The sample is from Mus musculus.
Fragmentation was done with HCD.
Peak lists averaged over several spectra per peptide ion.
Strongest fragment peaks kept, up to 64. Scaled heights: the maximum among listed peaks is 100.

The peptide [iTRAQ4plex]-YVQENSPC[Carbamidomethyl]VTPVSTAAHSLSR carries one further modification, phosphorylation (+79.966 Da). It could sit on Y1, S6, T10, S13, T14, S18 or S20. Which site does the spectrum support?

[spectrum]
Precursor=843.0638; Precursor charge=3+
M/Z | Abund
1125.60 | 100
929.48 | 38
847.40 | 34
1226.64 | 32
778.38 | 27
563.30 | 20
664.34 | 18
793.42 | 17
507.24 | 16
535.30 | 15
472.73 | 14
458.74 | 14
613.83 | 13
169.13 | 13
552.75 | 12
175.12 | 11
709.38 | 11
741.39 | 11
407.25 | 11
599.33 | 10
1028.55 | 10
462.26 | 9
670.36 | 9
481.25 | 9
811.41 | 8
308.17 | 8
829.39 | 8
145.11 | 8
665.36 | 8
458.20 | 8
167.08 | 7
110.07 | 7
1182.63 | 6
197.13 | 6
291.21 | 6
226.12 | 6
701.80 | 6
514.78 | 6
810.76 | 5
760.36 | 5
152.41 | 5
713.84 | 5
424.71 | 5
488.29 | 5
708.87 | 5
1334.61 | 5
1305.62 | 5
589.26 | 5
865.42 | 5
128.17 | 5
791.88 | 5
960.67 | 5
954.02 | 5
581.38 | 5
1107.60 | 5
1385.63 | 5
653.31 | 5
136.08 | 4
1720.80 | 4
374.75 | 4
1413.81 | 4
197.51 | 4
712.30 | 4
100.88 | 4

S6 is the modified position, so the peptide reads [iTRAQ4plex]-YVQENS[Phospho]PC[Carbamidomethyl]VTPVSTAAHSLSR. There is a fit between y12^2 at 613.83 and y12 at 1226.64 and S6, and none between y12^2 at 613.83 and y12 at 1226.64 and T10. b3 at 535.30, b4 at 664.34 and b5 at 778.38 will fit S6 but will not fit Y1. ion(s): y9 at 929.48, y11 at 1125.60 and y12 at 1226.64 | fits: S6 | does not fit: S13.

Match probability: 0.99
Peak annotations: {"y1": 175.12, "y4": 462.26, "y5": 599.33, "y6": 670.36, "y7": 741.39, "y9": 929.48, "y10": 1028.55, "y10^2": 514.78, "y11": 1125.60, "y11^2": 563.30, "y12": 1226.64, "y12^2": 613.83, "b1": 308.17, "b2": 407.25, "b3": 535.30, "b4": 664.34, "b5": 778.38, "y11-H2O": 1107.60, "b5-H2O": 760.36, "b6-H3PO4": 847.40, "int PV-CO": 169.13, "int PV": 197.13, "immonium H": 110.07, "immonium Y": 136.08, "cleaved tag": 145.11}